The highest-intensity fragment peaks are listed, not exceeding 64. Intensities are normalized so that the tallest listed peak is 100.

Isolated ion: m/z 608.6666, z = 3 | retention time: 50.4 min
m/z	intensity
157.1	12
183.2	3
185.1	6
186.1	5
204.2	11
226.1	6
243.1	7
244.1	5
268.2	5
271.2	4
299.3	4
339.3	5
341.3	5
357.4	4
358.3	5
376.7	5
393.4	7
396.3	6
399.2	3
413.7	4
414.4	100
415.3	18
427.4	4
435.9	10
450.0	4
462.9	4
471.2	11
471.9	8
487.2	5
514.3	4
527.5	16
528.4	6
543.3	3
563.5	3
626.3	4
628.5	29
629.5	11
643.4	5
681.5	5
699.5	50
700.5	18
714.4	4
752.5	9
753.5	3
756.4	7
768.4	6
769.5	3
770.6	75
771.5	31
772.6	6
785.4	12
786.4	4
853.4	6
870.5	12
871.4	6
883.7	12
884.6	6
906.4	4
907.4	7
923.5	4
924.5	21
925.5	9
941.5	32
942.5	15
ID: GVNQDELNALAATIPLGK
Conf.: very high
Next best: none in contention
Molecular formula: C79H134N22O27
Calculated mass: 1822.9789 Da
Precursor error: -0.5 ppm
Cleavages seen: 14 of 17
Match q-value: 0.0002
Organism: Ruminiclostridium cellulolyticum
Precursor neutral mass: 1822.978 Da
Order taken from the database: G1-V2, P15-L16, G17-K18
Labelled peaks: 204.2 y2, 414.4 y4, 527.5 y5, 628.5 y6, 699.5 y7, 770.6 y8, 883.7 y9, 157.1 b2, 271.2 b3, 399.2 b4, 514.3 b5, 643.4 b6, 756.4 b7, 870.5 b8, 435.9 b8(2+), 941.5 b9, 471.2 b9(2+), 563.5 b11(2+), 299.3 y3-H2O, 396.3 y4-H2O, 681.5 y7-H2O, 752.5 y8-H2O, 626.3 b6-NH3, 853.4 b8-NH3, 923.5 b9-H2O, 924.5 b9-NH3, 415.3 y4 M+1, 528.4 y5 M+1, 629.5 y6 M+1, 700.5 y7 M+1, 771.5 y8 M+1, 871.4 b8 M+1, 884.6 y9 M+1, 925.5 b9-NH3 M+1, 942.5 b9 M+1

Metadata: The sample: organism: Ruminiclostridium cellulolyticum + Desulfovibrio vulgaris + Methanospirillum hungatei + Methanosaeta concilii; strain: H10 + Hildenborough + JF-1 + GP6; material: cells (quad-culture cell pellet); medium: modified VM medium with 10 g/L cellulose. Enzyme used for proteolysis: trypsin. Instrument: LTQ Orbitrap Elite, HCD. Fragment tolerance: 0.5 m/z.